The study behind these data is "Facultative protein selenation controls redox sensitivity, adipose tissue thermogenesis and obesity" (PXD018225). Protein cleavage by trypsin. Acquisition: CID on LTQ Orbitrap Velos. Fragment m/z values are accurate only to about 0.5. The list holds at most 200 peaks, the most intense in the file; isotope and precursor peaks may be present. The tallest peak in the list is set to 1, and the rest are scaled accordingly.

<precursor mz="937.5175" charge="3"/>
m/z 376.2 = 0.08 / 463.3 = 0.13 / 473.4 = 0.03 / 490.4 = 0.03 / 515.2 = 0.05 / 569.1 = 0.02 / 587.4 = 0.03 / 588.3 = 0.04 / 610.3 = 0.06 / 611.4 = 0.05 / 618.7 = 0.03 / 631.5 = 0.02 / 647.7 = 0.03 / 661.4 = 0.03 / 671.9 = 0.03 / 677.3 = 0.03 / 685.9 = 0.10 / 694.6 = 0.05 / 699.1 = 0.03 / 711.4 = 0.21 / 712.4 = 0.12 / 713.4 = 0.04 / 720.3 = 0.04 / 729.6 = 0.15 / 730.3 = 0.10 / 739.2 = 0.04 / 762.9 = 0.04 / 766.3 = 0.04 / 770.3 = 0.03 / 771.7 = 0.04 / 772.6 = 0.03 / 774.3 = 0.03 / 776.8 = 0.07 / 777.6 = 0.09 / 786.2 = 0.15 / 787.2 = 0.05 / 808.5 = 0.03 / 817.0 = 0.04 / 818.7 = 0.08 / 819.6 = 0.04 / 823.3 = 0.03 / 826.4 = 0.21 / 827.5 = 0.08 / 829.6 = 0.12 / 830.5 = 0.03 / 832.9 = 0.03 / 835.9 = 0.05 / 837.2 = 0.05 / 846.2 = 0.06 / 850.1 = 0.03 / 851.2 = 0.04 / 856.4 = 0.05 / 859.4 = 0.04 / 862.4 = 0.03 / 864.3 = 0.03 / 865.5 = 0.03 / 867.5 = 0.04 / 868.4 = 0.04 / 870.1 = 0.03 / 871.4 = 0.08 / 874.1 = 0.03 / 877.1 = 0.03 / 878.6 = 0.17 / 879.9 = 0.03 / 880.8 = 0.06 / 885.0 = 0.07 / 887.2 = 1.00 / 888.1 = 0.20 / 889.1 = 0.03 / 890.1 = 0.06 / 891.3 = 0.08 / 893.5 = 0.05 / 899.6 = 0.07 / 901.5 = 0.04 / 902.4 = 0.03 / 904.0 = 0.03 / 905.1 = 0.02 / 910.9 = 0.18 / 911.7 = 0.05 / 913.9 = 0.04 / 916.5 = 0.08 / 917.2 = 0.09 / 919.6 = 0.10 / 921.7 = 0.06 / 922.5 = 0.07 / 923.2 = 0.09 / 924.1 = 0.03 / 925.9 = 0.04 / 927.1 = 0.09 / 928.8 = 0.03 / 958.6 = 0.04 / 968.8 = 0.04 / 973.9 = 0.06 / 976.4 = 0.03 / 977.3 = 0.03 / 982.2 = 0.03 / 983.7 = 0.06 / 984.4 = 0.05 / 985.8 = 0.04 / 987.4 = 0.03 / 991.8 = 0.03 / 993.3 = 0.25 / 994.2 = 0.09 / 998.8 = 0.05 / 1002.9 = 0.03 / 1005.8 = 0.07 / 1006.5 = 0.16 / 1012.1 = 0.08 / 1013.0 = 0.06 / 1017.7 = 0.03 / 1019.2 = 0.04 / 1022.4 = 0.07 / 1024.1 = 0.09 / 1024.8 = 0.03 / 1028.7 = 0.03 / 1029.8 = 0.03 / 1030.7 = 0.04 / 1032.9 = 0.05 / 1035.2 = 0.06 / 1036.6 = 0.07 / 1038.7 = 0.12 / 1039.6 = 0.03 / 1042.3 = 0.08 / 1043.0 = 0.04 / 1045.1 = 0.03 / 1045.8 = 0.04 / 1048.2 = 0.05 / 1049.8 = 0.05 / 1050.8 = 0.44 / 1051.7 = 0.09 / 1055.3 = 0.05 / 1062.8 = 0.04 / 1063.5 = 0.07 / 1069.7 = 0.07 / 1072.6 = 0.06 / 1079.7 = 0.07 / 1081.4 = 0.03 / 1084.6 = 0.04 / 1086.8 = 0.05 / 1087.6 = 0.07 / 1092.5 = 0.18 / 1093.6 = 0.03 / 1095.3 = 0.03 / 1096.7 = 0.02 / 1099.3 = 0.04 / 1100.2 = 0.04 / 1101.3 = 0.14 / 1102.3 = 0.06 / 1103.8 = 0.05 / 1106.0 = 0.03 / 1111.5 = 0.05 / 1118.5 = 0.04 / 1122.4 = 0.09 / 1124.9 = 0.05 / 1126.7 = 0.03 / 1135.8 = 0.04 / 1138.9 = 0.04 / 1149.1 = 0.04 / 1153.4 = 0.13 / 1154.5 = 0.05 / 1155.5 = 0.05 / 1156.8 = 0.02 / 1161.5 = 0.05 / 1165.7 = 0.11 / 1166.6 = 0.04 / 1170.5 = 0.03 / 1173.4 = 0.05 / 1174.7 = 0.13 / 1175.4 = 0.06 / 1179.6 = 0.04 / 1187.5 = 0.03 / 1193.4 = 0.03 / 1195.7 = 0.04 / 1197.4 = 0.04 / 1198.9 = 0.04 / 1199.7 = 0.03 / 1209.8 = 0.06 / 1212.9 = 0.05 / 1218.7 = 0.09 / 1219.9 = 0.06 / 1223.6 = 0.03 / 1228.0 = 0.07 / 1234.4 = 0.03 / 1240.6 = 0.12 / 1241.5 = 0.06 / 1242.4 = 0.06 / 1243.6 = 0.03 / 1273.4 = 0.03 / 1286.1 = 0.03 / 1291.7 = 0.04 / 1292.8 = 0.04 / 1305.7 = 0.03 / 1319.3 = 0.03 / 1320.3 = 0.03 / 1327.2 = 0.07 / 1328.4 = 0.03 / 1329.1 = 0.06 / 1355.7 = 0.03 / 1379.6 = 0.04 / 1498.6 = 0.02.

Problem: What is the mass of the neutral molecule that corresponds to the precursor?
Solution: 2809.531 Da; that is (m/z − 1.00728) times 3.

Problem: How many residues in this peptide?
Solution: It has 18 residues.

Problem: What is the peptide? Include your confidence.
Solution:
#1 (tmt)-K(tmt)LAQEC(nem)NSLSDVLDTFSK(tmt)	very high, 99%

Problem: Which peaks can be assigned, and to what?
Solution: y1 = 376.2, y2 = 463.3, b1 = 587.4, b7++ = 685.9, y4 = 711.4, y4 isotope = 712.4, b8++ = 729.6, b9++ = 786.2, y5 = 826.4, y5 isotope = 827.5, b10++ = 829.6, b11++ = 887.2, b4 = 899.6, b13++ = 993.3, b5 = 1028.7, y7 = 1038.7, y7 isotope = 1039.6, b14++ = 1050.8, b15++ = 1101.3, b16-H2O++ = 1165.7, b16++ = 1174.7, y9 = 1240.6, y9 isotope = 1241.5

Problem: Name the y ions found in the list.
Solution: y1, y2, y4, y5, y7 and y9.